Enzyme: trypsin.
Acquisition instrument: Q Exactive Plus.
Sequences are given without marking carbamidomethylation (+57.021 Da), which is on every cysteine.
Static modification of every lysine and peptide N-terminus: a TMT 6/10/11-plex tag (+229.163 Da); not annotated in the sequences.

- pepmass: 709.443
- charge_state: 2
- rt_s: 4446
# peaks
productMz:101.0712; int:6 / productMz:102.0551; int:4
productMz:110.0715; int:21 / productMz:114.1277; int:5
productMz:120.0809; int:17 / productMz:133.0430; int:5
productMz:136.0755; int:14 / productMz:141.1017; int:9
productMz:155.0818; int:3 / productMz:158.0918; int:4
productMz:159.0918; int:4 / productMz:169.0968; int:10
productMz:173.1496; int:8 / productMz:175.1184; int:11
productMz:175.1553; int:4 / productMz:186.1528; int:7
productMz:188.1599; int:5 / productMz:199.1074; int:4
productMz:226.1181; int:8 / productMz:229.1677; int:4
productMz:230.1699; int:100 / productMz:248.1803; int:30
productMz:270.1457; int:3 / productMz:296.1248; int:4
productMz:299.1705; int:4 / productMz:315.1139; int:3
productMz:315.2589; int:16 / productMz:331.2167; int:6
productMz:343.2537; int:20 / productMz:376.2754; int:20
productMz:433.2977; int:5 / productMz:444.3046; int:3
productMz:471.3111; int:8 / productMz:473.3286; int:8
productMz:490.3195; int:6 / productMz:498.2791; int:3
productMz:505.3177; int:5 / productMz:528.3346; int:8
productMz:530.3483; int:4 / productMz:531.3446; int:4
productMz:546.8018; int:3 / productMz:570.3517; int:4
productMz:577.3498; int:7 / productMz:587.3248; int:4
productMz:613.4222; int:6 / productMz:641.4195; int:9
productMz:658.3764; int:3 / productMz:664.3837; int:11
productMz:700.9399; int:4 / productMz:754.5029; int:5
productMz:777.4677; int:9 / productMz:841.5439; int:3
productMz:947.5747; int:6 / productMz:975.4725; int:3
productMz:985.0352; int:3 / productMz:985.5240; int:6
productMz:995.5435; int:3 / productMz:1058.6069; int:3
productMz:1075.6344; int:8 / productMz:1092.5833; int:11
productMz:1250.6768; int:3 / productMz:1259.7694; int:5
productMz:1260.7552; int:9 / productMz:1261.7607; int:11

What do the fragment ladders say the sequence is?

Precursor: m/z 709.443; charge: 2+; neutral mass: 1416.871 Da.

For the y series, read from the C-terminus and start from water plus a proton (19.018):
y1 376.2754: +357.2576 = K(+229.16)
y2 433.2977: +57.0223 = G
y3 490.3195: +57.0218 = G
y4 577.3498: +87.0303 = S
y5 664.3837: +87.0339 = S
y6 777.4677: +113.0840 = L/I
y8 947.5747: +170.1070 = maybe A + V, or G + L/I; order not shown
y9 1075.6344: +128.0597 = Q
MH+ exceeds the last y ion by 342.24, corresponding to L/I with the terminal +229.16

b ladder, read from the N-terminal end, beginning with a proton (1.007):
b1 343.2537: +342.2464 = L/I with the terminal +229.16
b2 471.3111: +128.0574 = Q
b3 528.3346: +57.0235 = G
b4 641.4195: +113.0849 = L/I
b5 754.5029: +113.0834 = L/I

Peptide matched to the spectrum: IQGILSSGGK, computed mass 1416.871 Da. The masses do not tell L from I, so that choice is not read from the ladders.

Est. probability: 0.99
Fragment ions: imm Q (101.0712) | whole tag (230.1699) | internal QGI (299.1705) | a1 (315.2589) | b1 (343.2537) | y1 (376.2754) | y2 (433.2977) | b2 (471.3111) | y3 (490.3195) | b3 (528.3346) | y4 (577.3498) | a4 (613.4222) | b4 (641.4195) | y5 (664.3837) | b5 (754.5029) | y6 (777.4677) | y8 (947.5747) | y9-NH3 (1058.6069) | y9 (1075.6344)